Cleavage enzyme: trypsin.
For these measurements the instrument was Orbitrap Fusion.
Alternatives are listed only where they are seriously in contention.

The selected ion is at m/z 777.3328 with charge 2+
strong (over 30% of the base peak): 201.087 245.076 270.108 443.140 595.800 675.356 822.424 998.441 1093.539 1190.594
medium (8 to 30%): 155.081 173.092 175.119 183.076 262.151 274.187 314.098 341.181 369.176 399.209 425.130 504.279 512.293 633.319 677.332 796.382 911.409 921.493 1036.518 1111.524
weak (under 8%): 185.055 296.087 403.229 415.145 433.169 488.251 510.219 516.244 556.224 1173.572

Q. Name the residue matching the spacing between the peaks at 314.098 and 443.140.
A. The peaks are 129.042 apart, matching glutamate (E) with residue mass 129.043.

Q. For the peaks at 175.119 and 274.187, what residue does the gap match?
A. The distance between the peaks is 99.068, which fits the residue mass of valine (V), 99.068.

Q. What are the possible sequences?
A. [-17.0265]-QSDELSDYETEVR (confidence 99%)

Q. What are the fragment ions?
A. y1 (175.119); y2 (274.187); y3 (403.229); y4 (504.279); y5 (633.319); y6 (796.382); y7 (911.409); y8 (998.441); y9 (1111.524); b3 (314.098); b4 (443.140); b5 (556.224); b3-H2O (296.087); b4-H2O (425.130); a4 (415.145)

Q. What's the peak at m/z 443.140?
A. m/z 443.140 is b4: the first 4 residues (QSDE), charge 1+.

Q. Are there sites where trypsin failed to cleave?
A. There are none.

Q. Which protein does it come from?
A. Electron transfer flavoprotein-ubiquinone oxidoreductase (SPO0316, Q5LXA0, Ruegeria pomeroyi), residues 360 to 372.